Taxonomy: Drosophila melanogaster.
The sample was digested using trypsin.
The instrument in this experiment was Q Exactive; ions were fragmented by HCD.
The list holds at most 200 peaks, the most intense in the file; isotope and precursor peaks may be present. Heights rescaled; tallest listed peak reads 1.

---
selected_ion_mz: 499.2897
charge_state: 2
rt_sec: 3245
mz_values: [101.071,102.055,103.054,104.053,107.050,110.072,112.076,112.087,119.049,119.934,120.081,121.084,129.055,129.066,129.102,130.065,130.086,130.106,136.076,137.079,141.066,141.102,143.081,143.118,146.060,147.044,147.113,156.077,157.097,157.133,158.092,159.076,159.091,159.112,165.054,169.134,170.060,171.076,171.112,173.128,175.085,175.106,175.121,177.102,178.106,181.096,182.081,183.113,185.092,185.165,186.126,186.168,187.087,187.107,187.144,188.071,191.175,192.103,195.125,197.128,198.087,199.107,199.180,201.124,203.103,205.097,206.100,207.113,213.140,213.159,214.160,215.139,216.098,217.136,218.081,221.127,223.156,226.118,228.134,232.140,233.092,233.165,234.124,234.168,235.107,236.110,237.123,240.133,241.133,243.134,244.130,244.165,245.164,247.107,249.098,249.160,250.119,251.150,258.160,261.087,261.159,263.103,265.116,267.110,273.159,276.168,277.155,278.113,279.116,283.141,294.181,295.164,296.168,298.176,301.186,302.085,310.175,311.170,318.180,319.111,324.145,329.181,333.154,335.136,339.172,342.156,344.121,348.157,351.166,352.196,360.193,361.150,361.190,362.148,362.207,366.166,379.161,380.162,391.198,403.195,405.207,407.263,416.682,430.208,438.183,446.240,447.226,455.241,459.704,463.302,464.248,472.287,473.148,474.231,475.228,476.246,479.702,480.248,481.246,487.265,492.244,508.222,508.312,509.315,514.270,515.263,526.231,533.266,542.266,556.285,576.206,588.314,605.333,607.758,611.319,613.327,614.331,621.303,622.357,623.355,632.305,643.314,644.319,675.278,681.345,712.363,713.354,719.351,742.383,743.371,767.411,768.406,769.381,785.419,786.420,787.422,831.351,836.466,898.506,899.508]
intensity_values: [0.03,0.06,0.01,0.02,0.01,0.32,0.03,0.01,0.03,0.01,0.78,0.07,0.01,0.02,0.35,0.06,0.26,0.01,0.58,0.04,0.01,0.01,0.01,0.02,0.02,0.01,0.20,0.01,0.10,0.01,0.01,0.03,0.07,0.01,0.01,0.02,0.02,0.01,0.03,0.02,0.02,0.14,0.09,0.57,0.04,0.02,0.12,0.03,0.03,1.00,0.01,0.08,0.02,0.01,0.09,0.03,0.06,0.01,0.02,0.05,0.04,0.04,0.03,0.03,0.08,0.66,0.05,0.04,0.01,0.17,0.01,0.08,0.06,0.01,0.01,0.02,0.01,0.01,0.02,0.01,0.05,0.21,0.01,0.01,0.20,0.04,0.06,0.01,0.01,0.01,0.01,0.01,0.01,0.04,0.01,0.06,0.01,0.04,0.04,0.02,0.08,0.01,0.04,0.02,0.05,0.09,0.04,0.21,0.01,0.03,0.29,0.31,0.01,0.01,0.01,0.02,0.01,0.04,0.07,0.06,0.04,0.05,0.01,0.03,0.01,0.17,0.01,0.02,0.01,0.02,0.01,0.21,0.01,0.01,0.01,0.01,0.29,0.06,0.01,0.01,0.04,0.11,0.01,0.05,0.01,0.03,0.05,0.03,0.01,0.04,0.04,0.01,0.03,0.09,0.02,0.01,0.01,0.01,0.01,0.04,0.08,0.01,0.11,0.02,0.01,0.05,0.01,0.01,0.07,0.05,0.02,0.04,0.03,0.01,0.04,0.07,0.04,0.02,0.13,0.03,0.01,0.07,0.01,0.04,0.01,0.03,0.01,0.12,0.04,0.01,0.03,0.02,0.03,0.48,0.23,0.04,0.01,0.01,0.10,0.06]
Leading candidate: VIYNTLFK
Estimated confidence: secure
Molecular formula: C49H76N10O12; Precursor error: +0.4 ppm; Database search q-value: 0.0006; Precursor neutral mass: 996.565 Da
Marked peaks: a2 at 185.165 | imm(F) at 120.081 | imm(Y) at 136.076 | y6 at 785.419 | y1-H2O at 129.102 | y2 at 294.181 | internal-YNT at 379.161 | y1-NH3 at 130.086 | y6 M+1 at 786.420 | internal-YNT-H2O at 361.150 | y1 at 147.113 | b2 at 213.159 | y5 at 622.357 | y3 at 407.263 | y4 at 508.312 | y7 at 898.506 | y2-H2O at 276.168 | a2 M+1 at 186.168 | internal-IYNT at 492.244 | imm(F) M+1 at 121.084 | internal-YNT M+1 at 380.162 | y7 M+1 at 899.508 | internal-NTL at 329.181 | y6 M+2 at 787.422 | y2-NH3 at 277.155 | internal-NTL-H2O at 311.170 | imm(Y) M+1 at 137.079 | y6-H2O at 767.411 | y5 M+1 at 623.355 | y5-NH3 at 605.333 | y4 M+1 at 509.315 | internal-TLF at 362.207 | y1-H2O M+1 at 130.106 | internal-IYN at 391.198